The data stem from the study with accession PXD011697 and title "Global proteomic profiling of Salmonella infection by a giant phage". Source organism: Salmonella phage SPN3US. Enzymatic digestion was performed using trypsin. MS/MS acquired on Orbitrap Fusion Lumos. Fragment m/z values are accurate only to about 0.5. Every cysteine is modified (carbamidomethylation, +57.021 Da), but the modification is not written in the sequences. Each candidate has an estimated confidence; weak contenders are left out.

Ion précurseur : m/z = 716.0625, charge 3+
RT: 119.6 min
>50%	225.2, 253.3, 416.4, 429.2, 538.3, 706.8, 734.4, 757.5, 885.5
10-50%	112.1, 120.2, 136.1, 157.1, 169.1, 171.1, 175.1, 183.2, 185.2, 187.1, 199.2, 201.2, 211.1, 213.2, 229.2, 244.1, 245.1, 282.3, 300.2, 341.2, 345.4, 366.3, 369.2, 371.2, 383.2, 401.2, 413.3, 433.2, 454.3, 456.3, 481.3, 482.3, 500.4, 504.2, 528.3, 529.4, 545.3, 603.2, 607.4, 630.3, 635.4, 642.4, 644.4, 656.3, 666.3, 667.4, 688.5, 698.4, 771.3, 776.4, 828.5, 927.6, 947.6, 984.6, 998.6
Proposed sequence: (+26)-ILIDGPVPSDEVQDLLAGIR
Probability correct: 85%
PTMs: an acetaldehyde adduct on the N-terminus
Calculated mass: 2145.1681 Da
Precursor mass error: -1.1 ppm
Explained intensity: 51%
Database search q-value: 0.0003
From protein: Uncharacterized protein (SPN3US_0109, G5DEK2)
Organism: Salmonella phage
Observed mass: 2145.166 Da
Marked peaks: y1 175.1 | y3 345.4 | y4 416.4 | y5 529.4 | y6 642.4 | y7 757.5 | y8 885.5 | y9 984.6 | y13(2+) 706.8 | y18(2+) 947.6 | b2 253.3 | b3 366.3 | b4 481.3 | b5 538.3 | b6 635.4 | b7 734.4 | y1-H2O 157.1 | a1 112.1 | a2 225.2 | a6 607.4 | b4 isotope 482.3